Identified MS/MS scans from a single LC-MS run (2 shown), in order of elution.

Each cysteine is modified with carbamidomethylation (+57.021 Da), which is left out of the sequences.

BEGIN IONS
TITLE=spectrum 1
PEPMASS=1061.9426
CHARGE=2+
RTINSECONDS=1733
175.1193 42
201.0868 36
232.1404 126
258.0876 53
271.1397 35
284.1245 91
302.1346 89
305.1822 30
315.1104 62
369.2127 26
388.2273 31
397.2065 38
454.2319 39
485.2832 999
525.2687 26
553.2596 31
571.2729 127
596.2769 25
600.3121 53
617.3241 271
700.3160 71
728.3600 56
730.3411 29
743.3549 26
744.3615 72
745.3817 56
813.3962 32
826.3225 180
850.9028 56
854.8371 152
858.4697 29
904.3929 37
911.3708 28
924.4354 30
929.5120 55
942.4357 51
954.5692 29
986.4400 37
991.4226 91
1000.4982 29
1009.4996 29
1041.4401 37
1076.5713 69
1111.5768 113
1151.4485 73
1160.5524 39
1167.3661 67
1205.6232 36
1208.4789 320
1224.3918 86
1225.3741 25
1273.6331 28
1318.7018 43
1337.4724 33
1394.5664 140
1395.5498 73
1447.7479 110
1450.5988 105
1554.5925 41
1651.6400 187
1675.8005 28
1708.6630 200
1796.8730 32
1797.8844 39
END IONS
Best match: EATLGPCWGCSCGSDPGVGR, 0.99
Modified residues: only the fixed ones
Theoretical neutral mass: 2121.8666 Da
Protein match: Nuclear receptor subfamily 0 group B member 1 (NR0B1, P51843)
Fragment ions:
485.2832: y5+
1208.4789: y12+
1708.6630: y16+
1651.6400: y15+
826.3225: y15++
854.8371: y16++
1394.5664: y13+
232.1404: y2+
991.4226: y10+
284.1245: b3-H2O+
302.1346: b3+
1151.4485: y11+
744.3615: y8+
315.1104: GPC internal
600.3121: y6+
175.1193: y1+
1554.5925: y14+
454.2319: b5-H2O+
397.2065: b4-H2O+
904.3929: y9+
201.0868: b2+
388.2273: y4+
911.3708: y17++
369.2127: TLGP internal

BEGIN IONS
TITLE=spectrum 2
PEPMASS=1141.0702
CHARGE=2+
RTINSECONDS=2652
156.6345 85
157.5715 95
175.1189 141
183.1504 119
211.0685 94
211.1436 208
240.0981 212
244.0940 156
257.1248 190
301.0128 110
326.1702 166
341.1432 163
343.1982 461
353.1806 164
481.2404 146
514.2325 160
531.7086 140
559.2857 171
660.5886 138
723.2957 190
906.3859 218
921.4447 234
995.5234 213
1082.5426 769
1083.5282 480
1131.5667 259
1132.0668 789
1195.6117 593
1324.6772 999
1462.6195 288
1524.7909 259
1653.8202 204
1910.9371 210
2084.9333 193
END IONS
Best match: QQLEEQTVELSTEVQSLYR with an M+1 precursor, 0.90
Modified residues: none
Theoretical neutral mass: 2279.1281 Da
Protein match: DNA repair protein RAD50 (RAD50, Q92878)
Fragment ions:
1324.6772: y11+
1132.0668: parent-NH3++
1082.5426: y9+
1524.7909: y13+
1131.5667: parent-H2O++
995.5234: y8+
240.0981: b2-NH3+
1910.9371: y16+
257.1248: b2+
353.1806: b3-NH3+
481.2404: b4-H2O+
175.1189: y1+

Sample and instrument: In terms of species, the sample is from Homo sapiens. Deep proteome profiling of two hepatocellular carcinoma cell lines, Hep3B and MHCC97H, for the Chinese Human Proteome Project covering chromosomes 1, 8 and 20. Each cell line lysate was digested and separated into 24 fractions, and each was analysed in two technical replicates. Recorded for this sample: run type: fraction series; strain: MHCC97H; material: cells; health: hepatocellular carcinoma; method: Q Exactive, data-dependent LC-MS/MS; fraction: fraction 2. Precursor fragmentation: HCD.